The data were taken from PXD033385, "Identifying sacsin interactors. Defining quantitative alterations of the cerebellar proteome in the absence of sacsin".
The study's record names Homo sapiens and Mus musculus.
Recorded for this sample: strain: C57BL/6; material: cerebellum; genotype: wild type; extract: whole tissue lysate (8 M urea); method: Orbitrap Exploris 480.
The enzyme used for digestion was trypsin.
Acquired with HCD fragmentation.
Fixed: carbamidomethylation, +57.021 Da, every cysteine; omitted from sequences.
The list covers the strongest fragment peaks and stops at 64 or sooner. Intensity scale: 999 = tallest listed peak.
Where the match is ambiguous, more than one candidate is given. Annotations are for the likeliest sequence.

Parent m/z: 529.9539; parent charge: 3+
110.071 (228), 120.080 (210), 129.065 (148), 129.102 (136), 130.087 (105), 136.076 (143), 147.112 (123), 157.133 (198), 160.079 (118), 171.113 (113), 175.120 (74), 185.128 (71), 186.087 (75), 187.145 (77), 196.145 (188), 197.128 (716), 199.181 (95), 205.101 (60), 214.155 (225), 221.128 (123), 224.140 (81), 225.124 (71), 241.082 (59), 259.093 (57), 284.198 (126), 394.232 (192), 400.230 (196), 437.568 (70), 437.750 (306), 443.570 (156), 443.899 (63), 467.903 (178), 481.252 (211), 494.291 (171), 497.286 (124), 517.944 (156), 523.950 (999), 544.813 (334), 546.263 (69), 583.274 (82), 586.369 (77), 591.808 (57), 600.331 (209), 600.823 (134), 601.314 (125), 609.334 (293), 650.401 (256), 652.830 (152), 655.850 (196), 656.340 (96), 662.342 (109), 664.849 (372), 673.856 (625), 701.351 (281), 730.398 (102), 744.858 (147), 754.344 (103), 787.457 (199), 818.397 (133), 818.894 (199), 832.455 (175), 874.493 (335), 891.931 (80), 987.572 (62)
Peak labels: {"110.07": "imm H", "120.08": "imm F", "129.10": "y(1)-H2O", "130.09": "y(1)-NH3", "147.11": "y(1)", "214.16": "a(2)", "224.14": "b(2)-H2O", "225.12": "b(2)-NH3", "241.08": "internal EE-H2O", "259.09": "internal EE", "394.23": "y(6)(2+)", "437.75": "y(7)(2+)", "494.29": "y(8)(2+)", "523.95": "parent-H2O(3+)", "544.81": "y(9)(2+)", "583.27": "b(5)-H2O", "600.33": "y(10)-H2O(2+)", "600.82": "y(10)-NH3(2+)", "609.33": "y(10)(2+)", "650.40": "y(5)", "664.85": "y(11)-H2O(2+)", "673.86": "y(11)(2+)", "730.40": "y(12)(2+)", "787.46": "y(6)", "874.49": "y(7)", "987.57": "y(8)"}
Sequence: QIEETLSHFRLSK
Confidence: confident, 99%
Modified residues: none
Calculated mass: 1586.8417 Da
Precursor mass error: -1.1 ppm
From protein: Hexokinase-1 (Hk1, P17710)
Position in protein: 525-537
Protein's organism: Mus musculus
Precursor neutral mass: 1586.840 Da
Stretches of unproven order: F9-S12